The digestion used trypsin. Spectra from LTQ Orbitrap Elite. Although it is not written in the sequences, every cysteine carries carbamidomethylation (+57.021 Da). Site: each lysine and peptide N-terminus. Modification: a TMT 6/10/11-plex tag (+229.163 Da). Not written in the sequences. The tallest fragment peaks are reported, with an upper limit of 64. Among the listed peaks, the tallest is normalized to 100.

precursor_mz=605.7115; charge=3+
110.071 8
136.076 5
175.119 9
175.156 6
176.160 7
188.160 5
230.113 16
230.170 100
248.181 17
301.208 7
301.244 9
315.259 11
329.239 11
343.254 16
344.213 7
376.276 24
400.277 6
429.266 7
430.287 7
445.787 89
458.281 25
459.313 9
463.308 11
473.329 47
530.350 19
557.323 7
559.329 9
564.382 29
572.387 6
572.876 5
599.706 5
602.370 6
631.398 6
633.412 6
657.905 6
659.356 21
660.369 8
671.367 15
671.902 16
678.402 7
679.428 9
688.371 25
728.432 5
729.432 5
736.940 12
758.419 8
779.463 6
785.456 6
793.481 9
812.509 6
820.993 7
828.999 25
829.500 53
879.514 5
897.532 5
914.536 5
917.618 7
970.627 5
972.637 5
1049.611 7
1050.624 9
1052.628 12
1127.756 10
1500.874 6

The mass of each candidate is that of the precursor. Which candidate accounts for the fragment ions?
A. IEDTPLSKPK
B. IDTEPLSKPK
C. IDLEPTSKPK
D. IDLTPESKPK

Option B. Tally of matched b and y ions: 10 for A, 13 for B, 9 for C and 9 for D.

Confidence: confident, 99%
Assigned peaks:
* 230.170 = whole tag
* 315.259 = a1
* 343.254 = b1
* 376.276 = y1
* 430.287 = a2
* 458.281 = b2
* 459.313 = y4^2
* 473.329 = y2
* 559.329 = b3
* 564.382 = y6^2
* 599.706 = precursor-H2O^3
* 671.902 = b8^2
* 679.428 = y8^2
* 688.371 = b4
* 728.432 = y9-NH3^2
* 736.940 = y9^2
* 917.618 = y4
* 1127.756 = y6